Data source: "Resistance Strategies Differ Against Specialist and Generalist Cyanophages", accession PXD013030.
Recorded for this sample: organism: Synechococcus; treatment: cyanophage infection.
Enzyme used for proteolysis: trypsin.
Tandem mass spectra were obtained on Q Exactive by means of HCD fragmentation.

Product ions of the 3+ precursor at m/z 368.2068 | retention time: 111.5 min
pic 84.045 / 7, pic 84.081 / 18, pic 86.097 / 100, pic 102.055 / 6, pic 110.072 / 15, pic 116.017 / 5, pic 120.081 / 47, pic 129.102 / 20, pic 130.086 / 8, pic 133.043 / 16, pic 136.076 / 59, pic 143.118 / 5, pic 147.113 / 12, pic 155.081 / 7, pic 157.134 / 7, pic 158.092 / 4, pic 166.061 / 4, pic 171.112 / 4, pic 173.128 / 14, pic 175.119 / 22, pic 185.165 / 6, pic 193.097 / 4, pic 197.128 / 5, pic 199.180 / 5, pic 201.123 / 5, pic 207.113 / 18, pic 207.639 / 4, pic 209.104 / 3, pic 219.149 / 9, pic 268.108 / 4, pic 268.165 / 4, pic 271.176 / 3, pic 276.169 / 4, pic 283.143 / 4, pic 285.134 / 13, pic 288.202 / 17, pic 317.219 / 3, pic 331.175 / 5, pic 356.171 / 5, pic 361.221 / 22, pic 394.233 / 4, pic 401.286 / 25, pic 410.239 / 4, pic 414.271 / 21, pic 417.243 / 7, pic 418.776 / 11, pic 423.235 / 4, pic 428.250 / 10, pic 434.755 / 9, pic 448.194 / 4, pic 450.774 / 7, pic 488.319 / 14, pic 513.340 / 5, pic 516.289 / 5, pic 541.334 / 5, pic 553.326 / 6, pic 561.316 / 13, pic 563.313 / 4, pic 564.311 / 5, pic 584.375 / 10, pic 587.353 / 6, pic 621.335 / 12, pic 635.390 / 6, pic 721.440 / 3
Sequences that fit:
  AYFHAVPGLK - possible
  AYFHAVPGIK - possible
Mass alone cannot separate the I and L versions.
Measured neutral mass: 1101.599 Da
Fragment matches for the first candidate: 84.081 (imm(K-NH3)) | 86.097 (imm(L/I)) | 110.072 (imm(H)) | 120.081 (imm(F)) | 129.102 (y1-H2O) | 130.086 (y1-NH3) | 136.076 (imm(Y)) | 143.118 (internal AV-CO) | 147.113 (y1) | 155.081 (internal PG) | 171.112 (internal AV) | 197.128 (internal VP) | 207.113 (a2) | 207.639 (y4 2+) | 209.104 (internal HA) | 268.165 (internal AVP) | 285.134 (internal FH) | 317.219 (y3) | 356.171 (internal FHA) | 361.221 (y7 2+) | 414.271 (y4) | 434.755 (y8 2+) | 513.340 (y5) | 516.289 (y9 2+) | 584.375 (y6) | 721.440 (y7)